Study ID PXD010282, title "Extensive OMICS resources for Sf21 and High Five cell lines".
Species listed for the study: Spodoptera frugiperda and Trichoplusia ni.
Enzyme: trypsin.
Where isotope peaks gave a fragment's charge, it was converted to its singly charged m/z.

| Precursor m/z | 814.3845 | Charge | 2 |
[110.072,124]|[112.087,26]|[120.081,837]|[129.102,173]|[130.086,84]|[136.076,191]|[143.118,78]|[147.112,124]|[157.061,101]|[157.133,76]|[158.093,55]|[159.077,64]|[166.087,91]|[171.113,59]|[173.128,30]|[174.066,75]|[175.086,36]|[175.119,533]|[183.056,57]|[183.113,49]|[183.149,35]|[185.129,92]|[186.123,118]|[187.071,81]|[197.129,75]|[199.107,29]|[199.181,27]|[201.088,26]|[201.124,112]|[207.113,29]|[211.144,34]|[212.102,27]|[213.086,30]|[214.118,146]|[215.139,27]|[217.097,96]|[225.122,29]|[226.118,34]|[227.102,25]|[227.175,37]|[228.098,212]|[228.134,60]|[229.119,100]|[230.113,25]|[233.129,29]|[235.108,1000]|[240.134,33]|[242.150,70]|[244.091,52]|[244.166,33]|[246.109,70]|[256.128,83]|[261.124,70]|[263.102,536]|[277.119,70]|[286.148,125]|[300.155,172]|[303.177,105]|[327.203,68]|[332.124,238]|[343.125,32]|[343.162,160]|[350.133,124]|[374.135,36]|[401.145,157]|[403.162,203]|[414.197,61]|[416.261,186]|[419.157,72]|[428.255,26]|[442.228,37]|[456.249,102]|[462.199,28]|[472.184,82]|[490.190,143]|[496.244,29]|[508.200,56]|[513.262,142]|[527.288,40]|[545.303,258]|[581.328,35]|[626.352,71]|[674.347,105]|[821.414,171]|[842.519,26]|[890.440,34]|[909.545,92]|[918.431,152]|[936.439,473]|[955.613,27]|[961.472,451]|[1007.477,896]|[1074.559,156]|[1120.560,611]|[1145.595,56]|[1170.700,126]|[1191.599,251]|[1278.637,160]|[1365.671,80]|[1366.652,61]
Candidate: DFSSALAS(+27.99)FEELQR - 0.90
Molecular formula: C71H106N18O26; Calculated monoisotopic mass: 1626.7526 Da; Error: +1.2 ppm; Share of listed intensity explained: 62%; Backbone bonds with an ion: 12 of 13; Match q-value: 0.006; Organism: Spodoptera frugiperda; Precursor neutral mass: 1626.754 Da
Peak labels:
| m/z | ion |
|---|---|
| 175.119 | y1 |
| 303.177 | y2 |
| 416.261 | y3 |
| 545.303 | y4 |
| 674.347 | y5 |
| 821.414 | y6 |
| 936.439 | y7 |
| 1007.477 | y8 |
| 1120.560 | y9 |
| 1191.599 | y10 |
| 1278.637 | y11 |
| 1365.671 | y12 |
| 263.102 | b2 |
| 350.133 | b3 |
| 508.200 | b5 |
| 158.093 | y1-17 |
| 286.148 | y2-17 |
| 527.288 | y4-18 |
| 918.431 | y7-18 |
| 332.124 | b3-18 |
| 419.157 | b4-18 |
| 490.190 | b5-18 |
| 235.108 | a2 |
| 157.133 | AL-28 internal |
| 159.077 | SA internal |
| 185.129 | AL internal |
| 187.071 | AS(+27.99) internal |
| 228.098 | SSA-18 internal |
| 242.150 | LQ internal |
| 246.109 | SSA internal |
| 277.119 | FE internal |
| 300.155 | LAS(+27.99) internal |
| 112.087 | Imm-R-17 |
| 120.081 | Imm-F |